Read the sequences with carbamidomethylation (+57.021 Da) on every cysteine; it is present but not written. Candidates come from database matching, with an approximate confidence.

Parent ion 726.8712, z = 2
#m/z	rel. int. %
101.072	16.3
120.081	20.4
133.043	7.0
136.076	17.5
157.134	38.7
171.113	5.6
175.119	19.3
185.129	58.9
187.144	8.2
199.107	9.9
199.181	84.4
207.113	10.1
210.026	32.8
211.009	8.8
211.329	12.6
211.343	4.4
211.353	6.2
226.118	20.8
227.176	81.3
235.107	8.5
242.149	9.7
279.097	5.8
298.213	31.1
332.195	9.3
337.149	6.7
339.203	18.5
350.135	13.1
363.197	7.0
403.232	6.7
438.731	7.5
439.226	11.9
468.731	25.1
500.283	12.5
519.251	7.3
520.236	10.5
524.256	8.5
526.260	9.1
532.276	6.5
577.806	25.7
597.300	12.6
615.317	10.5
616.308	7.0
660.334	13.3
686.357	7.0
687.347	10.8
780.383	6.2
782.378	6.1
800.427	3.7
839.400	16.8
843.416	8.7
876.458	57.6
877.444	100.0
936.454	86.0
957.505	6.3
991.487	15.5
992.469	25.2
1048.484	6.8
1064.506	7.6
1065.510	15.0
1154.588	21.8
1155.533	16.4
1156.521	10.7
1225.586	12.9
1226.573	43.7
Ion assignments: 175.119: y(1)+ +R; 520.236: y(4)+ +SQ(deam)E; 780.383: y(6)+ +FI; 877.444: y(7)+ +P; 439.226: y(7)++; 992.469: y(8)+ +D; 1155.533: y(9)+ +Y; 1226.573: y(10)+ +A; 227.176: b(2)+ +LL; 298.213: b(3)+ +A; 615.317: y(5)-H2O+; 199.181: a(2)+; 350.135: int AYD; 120.081: F immonium; 136.076: Y immonium
Peptide call: LLAYDPFISQ(deam)ER (confidence 90%)
Chemical formula: C67H101N15O21 | Calculated mass: 1451.7296 Da | Explained intensity: 40% | Backbone bonds with an ion: 7 of 11 | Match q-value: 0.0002 | Protein: D-3-phosphoglycerate dehydrogenase (serA, P73821) | Protein's organism: Synechocystis sp. | Measured neutral mass: 1451.728 Da

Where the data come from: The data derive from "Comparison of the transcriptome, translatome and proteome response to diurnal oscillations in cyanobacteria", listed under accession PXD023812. Taxon: Synechocystis sp. PCC 6803 substr. GT-I. Sample details: strain: PCC 6803 substrain GT-I; material: cells; medium: BG-11; setting: turbidostat photobioreactor, artificial day-night light regime, 7% CO2. The peptides result from digestion with trypsin. Mass spectrometer Q Exactive HF, fragmentation HCD.